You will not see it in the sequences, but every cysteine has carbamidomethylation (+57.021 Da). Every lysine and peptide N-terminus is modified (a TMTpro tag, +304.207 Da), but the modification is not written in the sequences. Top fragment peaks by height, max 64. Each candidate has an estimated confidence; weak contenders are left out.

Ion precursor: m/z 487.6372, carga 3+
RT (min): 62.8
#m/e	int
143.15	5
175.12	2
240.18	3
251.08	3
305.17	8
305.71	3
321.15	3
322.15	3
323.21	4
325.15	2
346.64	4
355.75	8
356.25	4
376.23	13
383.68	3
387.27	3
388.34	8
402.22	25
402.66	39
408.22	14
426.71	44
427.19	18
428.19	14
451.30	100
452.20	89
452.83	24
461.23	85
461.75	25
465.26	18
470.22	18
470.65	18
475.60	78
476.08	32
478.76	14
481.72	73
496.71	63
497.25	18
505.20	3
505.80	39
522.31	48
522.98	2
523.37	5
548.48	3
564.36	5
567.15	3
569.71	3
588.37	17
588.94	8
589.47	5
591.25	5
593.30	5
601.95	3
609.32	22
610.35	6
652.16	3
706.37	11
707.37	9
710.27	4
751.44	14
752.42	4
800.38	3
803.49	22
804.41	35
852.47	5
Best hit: GIIYTSAK 99%
PTMs: only the fixed ones; Chemical formula: C55[13C]14H115N11[15N]4O18; Monoisotopic mass: 1459.8896 Da; Backbone bonds with an ion: 5 of 7; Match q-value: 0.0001; Precursor neutral mass: 1459.890 Da
Fragment matches:
m/z 451.30: y1
m/z 522.31: y2
m/z 609.32: y3
m/z 305.17: y3(2+)
m/z 355.75: y4(2+)
m/z 588.37: b3
m/z 751.44: b4
m/z 376.23: b4(2+)
m/z 852.47: b5
m/z 426.71: b5(2+)
m/z 470.65: b6(2+)
m/z 505.80: b7(2+)
m/z 461.23: b6-H2O(2+)
m/z 496.71: b7-H2O(2+)
m/z 481.72: prec-H2O(3+)
m/z 610.35: y3 iso1
m/z 752.42: b4 iso1

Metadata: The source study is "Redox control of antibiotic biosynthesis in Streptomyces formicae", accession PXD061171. The biological source of the sample is Streptomyces formicae. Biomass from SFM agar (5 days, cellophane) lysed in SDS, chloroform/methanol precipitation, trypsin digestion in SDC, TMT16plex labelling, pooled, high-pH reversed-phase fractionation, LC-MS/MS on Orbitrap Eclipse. Experimental condition: material: whole-cell biomass; medium: SFM agar; time: 5 days growth. Peptides were produced with trypsin as the protease. The peptide ions were fragmented by CID; the mass spectrometer was Orbitrap Eclipse. Fragment tolerance: 0.5 m/z.